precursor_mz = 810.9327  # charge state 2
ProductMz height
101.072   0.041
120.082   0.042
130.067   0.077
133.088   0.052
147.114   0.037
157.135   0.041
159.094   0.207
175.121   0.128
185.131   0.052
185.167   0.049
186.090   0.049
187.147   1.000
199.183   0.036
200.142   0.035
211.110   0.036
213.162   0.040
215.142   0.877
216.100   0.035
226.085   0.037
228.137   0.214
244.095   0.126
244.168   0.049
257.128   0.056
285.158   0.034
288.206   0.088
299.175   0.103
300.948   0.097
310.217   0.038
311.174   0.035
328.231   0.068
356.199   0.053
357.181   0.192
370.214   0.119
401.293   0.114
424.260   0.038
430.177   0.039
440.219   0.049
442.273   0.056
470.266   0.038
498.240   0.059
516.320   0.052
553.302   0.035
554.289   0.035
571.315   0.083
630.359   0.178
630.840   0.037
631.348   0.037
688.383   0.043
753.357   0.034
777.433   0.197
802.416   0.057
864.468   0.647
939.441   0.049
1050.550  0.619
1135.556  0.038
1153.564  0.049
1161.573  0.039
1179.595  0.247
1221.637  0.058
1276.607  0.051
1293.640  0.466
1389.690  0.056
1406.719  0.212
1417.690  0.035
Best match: TIINEWSFNDILR, 99%
Modifications: none
Elemental formula: C74H113N19O22
Mass error: +12.4 ppm
Backbone bonds with an ion: 11 of 12
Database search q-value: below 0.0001
Species: Leuconostoc gasicomitatum
Measured neutral mass: 1619.851 Da
Interpreted peaks: 175.121 = y1; 288.206 = y2; 401.293 = y3; 516.320 = y4; 630.359 = y5; 777.433 = y6; 864.468 = y7; 1050.550 = y8; 1179.595 = y9; 1293.640 = y10; 1406.719 = y11; 215.142 = b2; 328.231 = b3; 442.273 = b4; 571.315 = b5; 1161.573 = y9-H2O; 1276.607 = y10-NH3; 1389.690 = y11-NH3; 310.217 = b3-H2O; 424.260 = b4-H2O; 553.302 = b5-H2O; 554.289 = b5-NH3; 187.147 = a2; 802.416 = prec-NH3²⁺; 200.142 = internal IN-CO; 216.100 = internal NE-CO; 226.085 = internal NE-H2O; 228.137 = internal IN; 244.095 = internal NE; 357.181 = internal INE; 430.177 = internal NEW; 470.266 = internal IINE; 120.082 = imm. F; 159.094 = imm. W

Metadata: Sample conditions: material: bacterial cells; medium: meat simulation medium; time: exponential growth phase. The peptides result from digestion with trypsin. Instrument: Q Exactive HF-X (fragmentation by HCD).